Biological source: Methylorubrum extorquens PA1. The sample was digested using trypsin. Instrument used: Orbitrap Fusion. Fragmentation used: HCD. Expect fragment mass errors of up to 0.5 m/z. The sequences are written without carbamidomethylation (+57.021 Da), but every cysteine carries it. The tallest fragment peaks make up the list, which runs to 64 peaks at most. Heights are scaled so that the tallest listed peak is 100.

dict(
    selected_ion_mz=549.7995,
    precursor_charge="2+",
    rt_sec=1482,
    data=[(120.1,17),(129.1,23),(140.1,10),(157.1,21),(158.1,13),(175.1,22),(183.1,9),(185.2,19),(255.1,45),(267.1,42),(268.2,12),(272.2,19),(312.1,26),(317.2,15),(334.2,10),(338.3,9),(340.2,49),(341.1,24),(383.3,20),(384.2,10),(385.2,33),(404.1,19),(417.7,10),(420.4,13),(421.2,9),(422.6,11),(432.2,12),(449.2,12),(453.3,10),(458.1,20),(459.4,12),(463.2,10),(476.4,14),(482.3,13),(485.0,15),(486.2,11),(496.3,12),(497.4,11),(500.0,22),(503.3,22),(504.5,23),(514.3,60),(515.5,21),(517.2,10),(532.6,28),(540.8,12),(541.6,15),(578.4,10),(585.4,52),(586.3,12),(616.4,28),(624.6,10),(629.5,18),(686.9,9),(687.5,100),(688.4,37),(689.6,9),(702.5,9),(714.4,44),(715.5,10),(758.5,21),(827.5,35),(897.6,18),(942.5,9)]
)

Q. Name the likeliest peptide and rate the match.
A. ALREDEIPR
Match probability: 99%

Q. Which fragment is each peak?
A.
* 514.3 = y4
* 585.4 = b5
* 255.1 = y2-NH3
* 714.4 = b6
* 827.5 = b7
* 385.2 = y3
* 175.1 = y1
* 515.5 = y4 iso1
* 758.5 = y6
* 157.1 = a2 or y1-H2O
* 272.2 = y2
* 185.2 = b2
* 629.5 = y5
* 496.3 = y4-H2O
* 586.3 = b5 iso1
* 540.8 = precursor-H2O²⁺
* 715.5 = b6 iso1
* 453.3 = b4-NH3

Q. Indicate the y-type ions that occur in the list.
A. y1, y2, y3, y4, y5 and y6.

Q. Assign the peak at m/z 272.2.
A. The peak at m/z 272.2 is assigned to y2, which represents the last 2 residues (PR), charge 1+.